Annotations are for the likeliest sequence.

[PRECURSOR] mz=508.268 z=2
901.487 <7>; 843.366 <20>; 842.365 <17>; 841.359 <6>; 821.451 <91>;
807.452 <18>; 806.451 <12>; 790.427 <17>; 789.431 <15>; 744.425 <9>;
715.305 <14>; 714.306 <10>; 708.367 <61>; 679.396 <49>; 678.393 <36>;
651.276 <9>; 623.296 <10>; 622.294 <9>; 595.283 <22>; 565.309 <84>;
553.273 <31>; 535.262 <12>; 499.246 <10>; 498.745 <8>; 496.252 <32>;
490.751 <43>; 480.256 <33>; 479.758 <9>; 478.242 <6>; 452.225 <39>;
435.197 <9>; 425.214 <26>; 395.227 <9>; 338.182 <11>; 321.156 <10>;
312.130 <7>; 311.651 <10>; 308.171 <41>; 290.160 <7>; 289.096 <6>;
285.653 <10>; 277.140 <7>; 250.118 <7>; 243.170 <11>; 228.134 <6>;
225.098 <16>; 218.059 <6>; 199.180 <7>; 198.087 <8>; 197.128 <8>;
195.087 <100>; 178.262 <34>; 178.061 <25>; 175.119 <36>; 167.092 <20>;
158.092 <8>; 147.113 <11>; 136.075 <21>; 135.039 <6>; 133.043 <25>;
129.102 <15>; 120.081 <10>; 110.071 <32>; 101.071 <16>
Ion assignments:
y1	175.119
y4	480.256
y5	595.283
y6	708.367
y7	821.451
y8^2	479.758
b2	195.087
b3	308.171
y1-NH3	158.092
b3-H2O	290.160
a2	167.092
immonium H	110.071
immonium F	120.081
Call: GHLLDSFAR
Certainty: near certain
Monoisotopic mass: 1014.5247 Da; Share of listed intensity explained: 36%; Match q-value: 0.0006; Protein: X-prolyl aminopeptidase 1 (XPNPEP1, A0A2I3MH71); Protein positions: 394-402; Precursor neutral mass: 1014.521 Da; Residues the ladder does not order: S6-A8
Likely interfering peptide: HSSLAGC(cam)QIINYR [z=3] - b2 225.098, b3 312.130, y2 338.182, b4 425.214, y3 452.225, b5 496.252, b6 553.273, y4 565.309, y5 678.393, y6 806.451, b8 841.359

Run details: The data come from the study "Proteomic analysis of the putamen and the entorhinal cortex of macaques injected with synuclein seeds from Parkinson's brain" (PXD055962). Baboons were injected in the striatum with small or large alpha-synuclein proteopathic seeds purified from Parkinson's disease brains to study prion-like spreading in primates. Proteomics of the putamen (local) and entorhinal cortex (distant) was performed to assess temporal and spatial responses to seed injection. Conditions of this sample: organism: Papio (baboon). For digestion, trypsin was used. Instrument: Orbitrap Fusion Lumos, HCD.